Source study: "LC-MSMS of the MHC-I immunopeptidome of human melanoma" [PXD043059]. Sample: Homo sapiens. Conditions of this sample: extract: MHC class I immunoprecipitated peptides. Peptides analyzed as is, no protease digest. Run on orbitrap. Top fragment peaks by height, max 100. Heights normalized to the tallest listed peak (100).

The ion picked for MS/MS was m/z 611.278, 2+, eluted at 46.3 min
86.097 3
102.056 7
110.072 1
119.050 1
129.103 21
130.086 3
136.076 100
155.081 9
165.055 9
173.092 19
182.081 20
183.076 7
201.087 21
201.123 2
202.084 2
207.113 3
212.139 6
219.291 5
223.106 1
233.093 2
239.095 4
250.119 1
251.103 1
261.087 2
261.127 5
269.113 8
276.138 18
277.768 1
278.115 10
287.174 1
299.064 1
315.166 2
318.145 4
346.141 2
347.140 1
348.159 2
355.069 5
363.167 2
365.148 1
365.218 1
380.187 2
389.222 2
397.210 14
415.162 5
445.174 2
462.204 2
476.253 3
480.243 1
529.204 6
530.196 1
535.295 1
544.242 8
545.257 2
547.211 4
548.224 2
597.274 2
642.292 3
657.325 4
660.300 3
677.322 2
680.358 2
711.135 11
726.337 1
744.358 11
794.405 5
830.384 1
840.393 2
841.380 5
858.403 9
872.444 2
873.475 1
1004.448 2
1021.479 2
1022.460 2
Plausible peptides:
  EAYNSLM[+15.9949]KSY [confident]
PTMs: oxidation on M7
Formula: C53H80N12O19S
Observed mass: 1220.541 Da
Stretches of unproven order: E1-A2
What each peak is: 182.08 y1, 269.11 y2, 397.21 y3, 544.24 y4, 657.33 y5, 744.36 y6, 858.40 y7, 1021.48 y8, 201.09 b2, 251.10 y2-18, 380.19 y3-17, 480.24 y4-64, 680.36 y6-64, 726.34 y6-18, 794.41 y7-64, 840.39 y7-18, 841.38 y7-17, 1004.45 y8-17, 183.08 b2-18, 346.14 b3-18, 547.21 b5-18, 660.30 b6-18, 1022.46 b9-18, 102.06 a1, 173.09 a2, 201.12 internal SL, 202.08 internal NS, 250.12 internal YN-28, 261.13 internal LM[+15.9949], 276.14 internal M[+15.9949]K, 278.12 internal YN, 315.17 internal NSL, 348.16 internal SLM[+15.9949], 363.17 internal M[+15.9949]KS, 365.15 internal YNS, 389.22 internal LM[+15.9949]K, 462.20 internal NSLM[+15.9949], 476.25 internal SLM[+15.9949]K, 86.10 Imm-L/I, 136.08 Imm-Y